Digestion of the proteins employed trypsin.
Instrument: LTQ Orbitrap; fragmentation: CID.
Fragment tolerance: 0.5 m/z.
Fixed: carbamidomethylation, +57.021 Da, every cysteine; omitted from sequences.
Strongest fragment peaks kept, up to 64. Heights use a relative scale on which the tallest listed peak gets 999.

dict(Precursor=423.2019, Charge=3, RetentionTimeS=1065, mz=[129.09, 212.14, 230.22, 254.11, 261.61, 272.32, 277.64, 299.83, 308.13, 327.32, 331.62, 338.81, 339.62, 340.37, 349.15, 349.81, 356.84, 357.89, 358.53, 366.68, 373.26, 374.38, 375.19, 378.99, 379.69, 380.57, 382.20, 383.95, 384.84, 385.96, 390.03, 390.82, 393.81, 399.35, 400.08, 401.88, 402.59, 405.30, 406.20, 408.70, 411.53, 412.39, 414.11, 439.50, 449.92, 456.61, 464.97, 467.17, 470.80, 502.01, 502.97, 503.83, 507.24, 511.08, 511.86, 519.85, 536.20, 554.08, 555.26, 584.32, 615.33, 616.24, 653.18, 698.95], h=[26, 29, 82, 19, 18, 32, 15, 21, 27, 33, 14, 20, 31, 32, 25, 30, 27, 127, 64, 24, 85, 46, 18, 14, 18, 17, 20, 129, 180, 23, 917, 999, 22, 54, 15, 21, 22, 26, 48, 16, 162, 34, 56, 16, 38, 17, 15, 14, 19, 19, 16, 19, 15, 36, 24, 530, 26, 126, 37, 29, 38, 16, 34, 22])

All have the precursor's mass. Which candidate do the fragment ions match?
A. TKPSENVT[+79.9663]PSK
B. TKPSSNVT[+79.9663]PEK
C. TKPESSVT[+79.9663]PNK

B

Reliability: 99%
Annotation: 212.14 is b(2)-H2O, 230.22 is b(2), 308.13 is b(6)++, 357.89 is b(7)++, 373.26 is y(3), 390.82 is prec-H3PO4+++, 399.35 is b(8)-H3PO4++, 414.11 is b(4), 519.85 is y(9)++, 536.20 is y(4)-H2O, 554.08 is y(4), 615.33 is b(6), 616.24 is b(6) M+1, 653.18 is y(5)